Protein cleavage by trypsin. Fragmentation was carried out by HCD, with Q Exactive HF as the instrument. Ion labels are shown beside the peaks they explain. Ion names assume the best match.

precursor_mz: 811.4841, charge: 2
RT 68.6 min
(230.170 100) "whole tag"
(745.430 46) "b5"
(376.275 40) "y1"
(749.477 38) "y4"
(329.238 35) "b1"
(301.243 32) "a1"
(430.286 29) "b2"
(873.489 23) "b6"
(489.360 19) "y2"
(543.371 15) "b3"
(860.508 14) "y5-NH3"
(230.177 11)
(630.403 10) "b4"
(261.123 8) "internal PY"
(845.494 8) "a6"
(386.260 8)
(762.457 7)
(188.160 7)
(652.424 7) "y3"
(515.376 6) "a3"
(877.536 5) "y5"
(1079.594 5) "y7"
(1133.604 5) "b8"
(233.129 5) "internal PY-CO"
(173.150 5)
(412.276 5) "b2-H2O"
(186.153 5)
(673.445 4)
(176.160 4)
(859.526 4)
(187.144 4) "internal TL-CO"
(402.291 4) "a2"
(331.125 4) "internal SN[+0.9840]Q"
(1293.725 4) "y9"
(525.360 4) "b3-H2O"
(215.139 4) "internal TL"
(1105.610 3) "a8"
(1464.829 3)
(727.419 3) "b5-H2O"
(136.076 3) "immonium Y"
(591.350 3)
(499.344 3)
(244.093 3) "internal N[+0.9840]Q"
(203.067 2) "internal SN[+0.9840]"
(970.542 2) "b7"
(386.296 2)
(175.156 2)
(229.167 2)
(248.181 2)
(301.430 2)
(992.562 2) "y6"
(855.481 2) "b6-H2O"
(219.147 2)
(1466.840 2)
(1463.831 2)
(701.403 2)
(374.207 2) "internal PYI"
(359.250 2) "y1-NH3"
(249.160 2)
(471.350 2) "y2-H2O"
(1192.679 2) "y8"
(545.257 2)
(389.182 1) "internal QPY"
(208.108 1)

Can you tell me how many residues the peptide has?
It has 10 residues.

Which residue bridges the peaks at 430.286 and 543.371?
The gap comes to 113.085. The residue that fits is leucine or isoleucine (L/I), residue mass 113.084.

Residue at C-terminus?
Lysine (K).

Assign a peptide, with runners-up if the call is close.
1. [+229.1629]-VTLSN[+0.9840]QPYIK[+229.1629] (confidence 99%)

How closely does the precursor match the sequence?
Theory gives m/z 811.4819; the error is then +2.7 ppm.

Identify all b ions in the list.
b1, b2, b3, b4, b5, b6, b7 and b8.

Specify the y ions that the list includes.
y1, y2, y3, y4, y5, y6, y7, y8 and y9.